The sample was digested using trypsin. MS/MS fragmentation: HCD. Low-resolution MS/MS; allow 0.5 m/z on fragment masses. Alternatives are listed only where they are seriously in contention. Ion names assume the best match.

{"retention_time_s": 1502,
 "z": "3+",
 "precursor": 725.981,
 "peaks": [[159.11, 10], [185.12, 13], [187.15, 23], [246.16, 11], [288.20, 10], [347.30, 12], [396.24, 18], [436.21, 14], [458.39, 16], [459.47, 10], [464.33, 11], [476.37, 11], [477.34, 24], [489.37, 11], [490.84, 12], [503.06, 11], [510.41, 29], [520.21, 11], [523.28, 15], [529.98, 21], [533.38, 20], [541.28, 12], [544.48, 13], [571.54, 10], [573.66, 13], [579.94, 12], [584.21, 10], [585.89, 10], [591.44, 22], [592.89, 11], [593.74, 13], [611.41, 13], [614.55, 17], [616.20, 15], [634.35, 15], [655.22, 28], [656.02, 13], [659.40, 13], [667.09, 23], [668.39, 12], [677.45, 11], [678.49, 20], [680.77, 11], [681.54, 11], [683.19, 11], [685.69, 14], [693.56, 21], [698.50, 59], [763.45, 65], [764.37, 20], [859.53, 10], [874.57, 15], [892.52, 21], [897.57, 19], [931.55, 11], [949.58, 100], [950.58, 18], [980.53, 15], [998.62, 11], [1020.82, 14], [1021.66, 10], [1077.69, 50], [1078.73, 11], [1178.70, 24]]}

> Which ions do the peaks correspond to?
y3: 347.30
y4: 476.37
y5: 591.44
y7: 763.45
y8: 892.52
y9: 949.58
y11: 1077.69
y12: 1178.70
b5: 510.41
b6: 611.41
b7: 668.39
b9: 897.57
b10: 998.62
b13++: 614.55
y4-H2O: 458.39
y8-H2O: 874.57
y9-H2O: 931.55
b10-H2O: 980.53
b15-H2O++: 698.50
y7 M+1: 764.37
y9 M+1: 950.58
y11 M+1: 1078.73

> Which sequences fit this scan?
GSVEHTGDNTTGAGEGDDETVK, probability 0.99

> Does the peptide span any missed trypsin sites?
None were missed.